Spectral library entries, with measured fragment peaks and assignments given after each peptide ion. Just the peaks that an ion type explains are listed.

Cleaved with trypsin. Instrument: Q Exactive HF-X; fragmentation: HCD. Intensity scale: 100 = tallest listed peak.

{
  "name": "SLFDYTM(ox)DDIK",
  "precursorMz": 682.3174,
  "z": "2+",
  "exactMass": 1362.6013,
  "mz": [104.054, 120.082, 129.104, 130.088, 136.077, 147.115, 173.131, 201.126, 235.110, 260.200, 263.106, 348.197, 375.229, 451.209, 463.228, 479.150, 490.256, 573.298, 582.258, 637.294, 674.344, 738.342, 837.407, 883.391, 901.408, 952.436, 998.418, 1016.435, 1099.508, 1163.505],
  "intensity": [3.2, 70.3, 12.3, 5.4, 17.4, 11.7, 100.0, 46.5, 11.6, 9.6, 17.7, 2.5, 3.7, 3.1, 3.1, 3.8, 3.6, 2.2, 3.0, 7.2, 6.1, 17.1, 8.2, 1.6, 19.5, 11.9, 1.8, 23.7, 13.5, 21.3],
  "ann": ["Imm-M", "Imm-F", "y1-H2O", "y1-NH3", "Imm-Y", "y1", "a2", "b2", "internal FD-CO", "y2", "internal FD", "b3", "y3", "y7²⁺", "b4", "internal TM(ox)DD", "y4", "y5-CH4SO", "y9²⁺", "y5", "y6-CH4SO", "y6", "y7-CH4SO", "y7-H2O", "y7", "y8-CH4SO", "y8-H2O", "y8", "y9-CH4SO", "y9"]
}
Conf.: 99%

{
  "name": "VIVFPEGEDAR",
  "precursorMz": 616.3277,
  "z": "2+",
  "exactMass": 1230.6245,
  "mz": [120.083, 175.122, 185.167, 213.162, 227.105, 246.159, 312.232, 360.231, 361.189, 387.180, 460.712, 528.198, 547.254, 676.299, 773.352, 920.422, 1019.493],
  "intensity": [19.3, 10.0, 68.3, 100.0, 4.2, 34.1, 38.6, 5.0, 4.1, 31.4, 8.8, 4.4, 13.2, 7.3, 86.2, 34.8, 36.5],
  "ann": ["Imm-F", "y1", "a2", "b2", "internal PE", "y2", "b3", "internal IVF", "y3", "y7²⁺", "y8²⁺", "internal PEGED", "y5", "y6", "y7", "y8", "y9"]
}
Conf.: 99%